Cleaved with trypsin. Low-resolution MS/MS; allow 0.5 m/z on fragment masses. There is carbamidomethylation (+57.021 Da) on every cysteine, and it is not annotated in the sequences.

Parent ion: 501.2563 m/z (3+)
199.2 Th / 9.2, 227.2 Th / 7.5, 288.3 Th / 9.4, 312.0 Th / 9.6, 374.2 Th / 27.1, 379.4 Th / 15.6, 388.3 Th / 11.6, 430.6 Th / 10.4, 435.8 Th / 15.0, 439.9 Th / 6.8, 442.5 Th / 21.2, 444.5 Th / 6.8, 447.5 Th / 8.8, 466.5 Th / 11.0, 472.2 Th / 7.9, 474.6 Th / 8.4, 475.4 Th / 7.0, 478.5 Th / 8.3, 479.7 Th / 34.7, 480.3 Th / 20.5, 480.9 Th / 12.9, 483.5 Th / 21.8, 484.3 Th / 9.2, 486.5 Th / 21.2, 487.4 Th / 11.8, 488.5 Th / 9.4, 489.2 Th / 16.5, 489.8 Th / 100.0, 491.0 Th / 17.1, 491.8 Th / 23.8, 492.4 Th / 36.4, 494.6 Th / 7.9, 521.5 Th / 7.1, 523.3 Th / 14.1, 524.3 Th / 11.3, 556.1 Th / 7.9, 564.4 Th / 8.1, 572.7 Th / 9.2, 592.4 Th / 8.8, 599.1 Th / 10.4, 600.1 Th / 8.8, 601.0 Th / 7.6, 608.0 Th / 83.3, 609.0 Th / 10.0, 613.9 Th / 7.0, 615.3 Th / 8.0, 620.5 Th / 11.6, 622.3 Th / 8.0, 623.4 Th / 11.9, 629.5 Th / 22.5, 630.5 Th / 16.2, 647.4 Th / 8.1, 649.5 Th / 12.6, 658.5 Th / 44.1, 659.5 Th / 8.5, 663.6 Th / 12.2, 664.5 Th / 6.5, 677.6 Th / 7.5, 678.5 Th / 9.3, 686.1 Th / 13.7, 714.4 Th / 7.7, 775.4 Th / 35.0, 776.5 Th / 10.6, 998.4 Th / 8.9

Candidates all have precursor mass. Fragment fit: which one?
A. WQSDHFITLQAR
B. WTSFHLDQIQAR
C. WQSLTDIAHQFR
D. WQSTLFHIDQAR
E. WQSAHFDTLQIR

(B)
Totals of matched b and y ions: 5 for A, 11 for B, 3 for C, 5 for D and 7 for E.

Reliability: 99%
Fragment assignments: 374.2 is y3 | 615.3 is y5 | 564.4 is y9++ | 608.0 is y10++ | 658.5 is y11++ | 288.3 is b2 | 444.5 is b7++